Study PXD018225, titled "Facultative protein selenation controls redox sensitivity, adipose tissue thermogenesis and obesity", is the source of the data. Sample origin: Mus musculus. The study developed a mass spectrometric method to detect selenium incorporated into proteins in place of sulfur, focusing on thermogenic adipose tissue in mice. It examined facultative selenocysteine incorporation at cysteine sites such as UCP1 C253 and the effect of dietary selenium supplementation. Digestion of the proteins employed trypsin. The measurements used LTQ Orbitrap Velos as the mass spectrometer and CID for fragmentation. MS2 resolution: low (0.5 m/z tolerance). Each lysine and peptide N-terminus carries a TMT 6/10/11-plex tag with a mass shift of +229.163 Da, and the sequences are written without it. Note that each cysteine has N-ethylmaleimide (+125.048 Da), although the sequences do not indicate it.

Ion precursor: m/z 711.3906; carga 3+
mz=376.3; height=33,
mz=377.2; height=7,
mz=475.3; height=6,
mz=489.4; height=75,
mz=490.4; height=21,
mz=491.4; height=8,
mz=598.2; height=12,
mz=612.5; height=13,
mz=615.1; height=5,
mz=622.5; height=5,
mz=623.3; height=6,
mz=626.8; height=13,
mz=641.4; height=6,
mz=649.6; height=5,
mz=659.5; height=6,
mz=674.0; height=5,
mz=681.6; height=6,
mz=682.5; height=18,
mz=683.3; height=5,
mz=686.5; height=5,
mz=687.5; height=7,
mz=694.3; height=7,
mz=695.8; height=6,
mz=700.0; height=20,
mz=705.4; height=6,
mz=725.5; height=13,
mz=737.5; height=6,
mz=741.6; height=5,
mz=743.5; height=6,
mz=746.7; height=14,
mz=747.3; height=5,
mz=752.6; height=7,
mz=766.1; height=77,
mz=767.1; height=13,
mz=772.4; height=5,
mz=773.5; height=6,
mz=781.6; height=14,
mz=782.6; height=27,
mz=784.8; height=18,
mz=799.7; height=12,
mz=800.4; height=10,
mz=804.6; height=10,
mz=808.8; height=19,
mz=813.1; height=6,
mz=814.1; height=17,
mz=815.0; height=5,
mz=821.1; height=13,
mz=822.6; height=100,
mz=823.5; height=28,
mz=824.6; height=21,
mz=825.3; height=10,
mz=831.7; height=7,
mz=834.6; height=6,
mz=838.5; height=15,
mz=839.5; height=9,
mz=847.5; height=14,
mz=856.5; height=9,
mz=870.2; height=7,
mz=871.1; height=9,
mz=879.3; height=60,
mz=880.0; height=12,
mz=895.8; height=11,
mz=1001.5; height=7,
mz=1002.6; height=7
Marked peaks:
mz,ion
376.3,y1 +K
489.4,y2 +I
659.5,y4 +GI
773.5,y5 +N
612.5,b3 +GPC
725.5,b4 +I
838.5,b5 +I
1001.5,b6 +Y
737.5,b10^2+
766.1,b11^2+ +G
822.6,b12^2+ +I
879.3,b13^2+ +I
377.2,y1 iso1
490.4,y2 iso1
839.5,b5 iso1
Top candidate: GPCIIYNEDNGIIK
Confidence in the match: near certain
Elemental formula: C90[13C]8H156N20[15N]2O28S; Precursor error: +5.2 ppm; Share of listed intensity explained: 47%; Species: Mus musculus; Neutral mass: 2131.150 Da; Order not shown by the fragments: G1-C3, N7-D9